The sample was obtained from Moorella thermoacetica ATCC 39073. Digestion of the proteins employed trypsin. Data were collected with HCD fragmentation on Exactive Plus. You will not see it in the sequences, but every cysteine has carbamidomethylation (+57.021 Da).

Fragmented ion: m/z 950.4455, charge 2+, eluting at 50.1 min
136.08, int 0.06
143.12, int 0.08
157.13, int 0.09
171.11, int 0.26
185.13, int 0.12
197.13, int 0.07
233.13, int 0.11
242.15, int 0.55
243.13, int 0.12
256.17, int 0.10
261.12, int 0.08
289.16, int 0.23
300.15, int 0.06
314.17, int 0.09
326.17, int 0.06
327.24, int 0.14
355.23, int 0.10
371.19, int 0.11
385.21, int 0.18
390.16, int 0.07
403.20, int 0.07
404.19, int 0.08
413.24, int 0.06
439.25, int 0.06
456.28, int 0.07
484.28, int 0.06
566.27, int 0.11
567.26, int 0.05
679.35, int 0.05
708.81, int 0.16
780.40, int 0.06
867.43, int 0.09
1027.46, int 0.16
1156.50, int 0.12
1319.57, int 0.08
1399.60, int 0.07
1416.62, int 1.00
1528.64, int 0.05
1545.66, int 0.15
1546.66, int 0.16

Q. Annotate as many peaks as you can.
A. 289.16 (y3); 403.20 (y4); 566.27 (y5); 679.35 (y6); 780.40 (y7); 867.43 (y8); 1027.46 (y9); 1156.50 (y10); 1319.57 (y11); 1416.62 (y12); 708.81 (y12²⁺); 1545.66 (y13); 171.11 (b2); 242.15 (b3); 355.23 (b4); 484.28 (b5); 1399.60 (y12-NH3); 1528.64 (y13-NH3); 143.12 (a2); 327.24 (a4); 456.28 (a5); 157.13 (int. AL-CO); 185.13 (int. AL); 233.13 (int. PY-CO); 243.13 (int. LE); 256.17 (int. AAL); 261.12 (int. PY); 314.17 (int. ALE); 385.21 (int. AALE); 390.16 (int. EPY); 136.08 (immonium Y); 1546.66 (y13 isotope)

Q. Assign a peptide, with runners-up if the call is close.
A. VAALEPYECSTLYNGGR, probability 99%

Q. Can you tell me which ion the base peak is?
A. The peak at m/z 1416.62 is assigned to y12, which represents the last 12 residues (PYECSTLYNGGR), charge 1+.

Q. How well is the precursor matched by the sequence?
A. The mass error is -3.6 ppm, as the calculated m/z is 950.4489.

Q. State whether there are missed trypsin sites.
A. None.

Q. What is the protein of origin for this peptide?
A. Pyridoxal-5'-phosphate-dependent enzyme, beta subunit (Moth_2000, Q2RGZ3), residues 243 to 259; the same sequence is also encoded elsewhere (other genes: 1).